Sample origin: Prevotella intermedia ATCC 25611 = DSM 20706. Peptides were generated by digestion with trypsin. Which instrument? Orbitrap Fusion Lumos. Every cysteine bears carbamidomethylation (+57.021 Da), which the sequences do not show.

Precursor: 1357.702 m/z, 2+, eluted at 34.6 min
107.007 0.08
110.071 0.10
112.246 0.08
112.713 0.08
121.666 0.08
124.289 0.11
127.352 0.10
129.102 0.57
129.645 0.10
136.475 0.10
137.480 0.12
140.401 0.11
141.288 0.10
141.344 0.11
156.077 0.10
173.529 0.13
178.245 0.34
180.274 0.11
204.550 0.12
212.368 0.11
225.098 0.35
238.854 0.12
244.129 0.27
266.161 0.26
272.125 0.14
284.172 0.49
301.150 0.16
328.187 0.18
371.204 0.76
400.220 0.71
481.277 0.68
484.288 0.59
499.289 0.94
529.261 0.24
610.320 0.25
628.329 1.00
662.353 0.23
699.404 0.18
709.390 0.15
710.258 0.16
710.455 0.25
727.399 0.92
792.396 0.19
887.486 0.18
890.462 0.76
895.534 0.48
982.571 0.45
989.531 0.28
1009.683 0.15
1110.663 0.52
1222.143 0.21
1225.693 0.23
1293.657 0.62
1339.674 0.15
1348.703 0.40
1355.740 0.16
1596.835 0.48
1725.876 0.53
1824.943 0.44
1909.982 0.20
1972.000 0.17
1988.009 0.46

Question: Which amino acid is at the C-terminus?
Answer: The residue is lysine (K).

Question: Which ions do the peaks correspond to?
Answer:
284.172	y2
371.204	y3
484.288	y4
710.455	y6
895.534	y8
982.571	y9
1110.663	y10
1225.693	y11
1596.835	y14
1725.876	y15
1824.943	y16
1988.009	y17
1222.143	y21²⁺
272.125	b3
400.220	b4
499.289	b5
628.329	b6
727.399	b7
890.462	b8
989.531	b9
266.161	y2-H2O
481.277	b5-H2O
610.320	b6-H2O
709.390	b7-H2O
129.102	a2
244.129	a3
699.404	a7
1348.703	parent-H2O²⁺
225.098	internal-SH
301.150	internal-GDK
328.187	internal-VEV
110.071	immonium H

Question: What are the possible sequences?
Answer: VGDKVEVYVENQEDKSGQLILSHK (high)

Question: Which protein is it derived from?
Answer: Small ribosomal subunit protein bS1 (hbp, Q8VUE2), residues 85 to 108; the same sequence is also encoded elsewhere (other genes: 2).

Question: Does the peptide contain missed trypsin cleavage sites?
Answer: Yes: after K4 and K15 (2 in all).

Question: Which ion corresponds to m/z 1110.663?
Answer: For m/z 1110.663, the assignment is y10: the last 10 residues (KSGQLILSHK), charge 1+.

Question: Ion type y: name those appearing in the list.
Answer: y2, y3, y4, y6, y8, y9, y10, y11, y14, y15, y16, y17 and y21.